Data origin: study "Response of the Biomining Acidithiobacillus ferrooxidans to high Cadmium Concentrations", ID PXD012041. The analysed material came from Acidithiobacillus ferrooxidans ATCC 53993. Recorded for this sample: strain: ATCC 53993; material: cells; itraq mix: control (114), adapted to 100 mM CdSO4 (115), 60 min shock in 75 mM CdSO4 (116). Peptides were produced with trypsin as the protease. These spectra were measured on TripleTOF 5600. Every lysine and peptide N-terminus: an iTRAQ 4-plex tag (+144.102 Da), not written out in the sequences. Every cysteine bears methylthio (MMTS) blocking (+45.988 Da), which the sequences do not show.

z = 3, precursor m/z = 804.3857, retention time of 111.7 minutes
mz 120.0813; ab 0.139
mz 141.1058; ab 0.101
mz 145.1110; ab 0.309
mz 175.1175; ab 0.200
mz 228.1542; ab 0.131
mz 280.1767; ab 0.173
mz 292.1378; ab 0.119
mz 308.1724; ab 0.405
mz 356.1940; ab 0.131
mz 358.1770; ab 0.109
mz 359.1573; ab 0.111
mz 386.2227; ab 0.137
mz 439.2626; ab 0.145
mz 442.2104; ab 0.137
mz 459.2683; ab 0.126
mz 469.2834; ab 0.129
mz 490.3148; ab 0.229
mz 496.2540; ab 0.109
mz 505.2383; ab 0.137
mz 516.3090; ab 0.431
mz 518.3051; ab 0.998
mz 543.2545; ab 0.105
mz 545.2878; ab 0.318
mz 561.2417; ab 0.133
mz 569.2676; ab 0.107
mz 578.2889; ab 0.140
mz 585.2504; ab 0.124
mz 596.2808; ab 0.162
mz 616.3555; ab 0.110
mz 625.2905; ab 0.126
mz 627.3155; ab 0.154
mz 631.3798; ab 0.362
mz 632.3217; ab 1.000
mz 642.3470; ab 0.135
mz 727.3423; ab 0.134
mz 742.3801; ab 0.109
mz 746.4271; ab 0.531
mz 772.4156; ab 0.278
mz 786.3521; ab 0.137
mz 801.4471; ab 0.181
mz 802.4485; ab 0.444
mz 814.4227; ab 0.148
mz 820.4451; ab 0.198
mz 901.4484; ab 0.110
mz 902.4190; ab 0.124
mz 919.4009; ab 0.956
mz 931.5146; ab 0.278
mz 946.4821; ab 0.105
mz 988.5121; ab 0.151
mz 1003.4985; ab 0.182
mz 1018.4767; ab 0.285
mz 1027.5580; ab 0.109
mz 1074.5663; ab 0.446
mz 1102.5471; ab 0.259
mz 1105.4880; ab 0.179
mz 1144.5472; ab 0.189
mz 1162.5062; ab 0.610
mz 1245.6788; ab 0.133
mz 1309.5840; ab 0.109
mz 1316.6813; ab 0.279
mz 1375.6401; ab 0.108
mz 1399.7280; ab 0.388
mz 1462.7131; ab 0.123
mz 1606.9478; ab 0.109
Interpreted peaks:
175.12	y(1)
545.29	y(5)
632.32	y(6)
919.40	y(9)
1018.48	y(10)
1105.49	y(11)
1162.51	y(12)
1309.58	y(13)
308.17	b(1)
518.31	b(3)
746.43	b(5)
931.51	b(7)
988.51	b(8)
1102.55	b(9)
786.35	y(8)-H2O
280.18	a(1)
490.31	a(3)
1074.57	a(9)
359.16	int. GSVD
120.08	imm F
145.11	cleaved tag
Possible peptides:
1. YPLIDGQGNFGSVDGDSPAAMR: very high, 99%
PTMs: only the fixed ones; Molecular formula: C101[13C]3H159N28[15N]O35S; Calculated monoisotopic mass: 2410.1345 Da; Explained intensity: 53%; Cleavages seen: 13 of 21; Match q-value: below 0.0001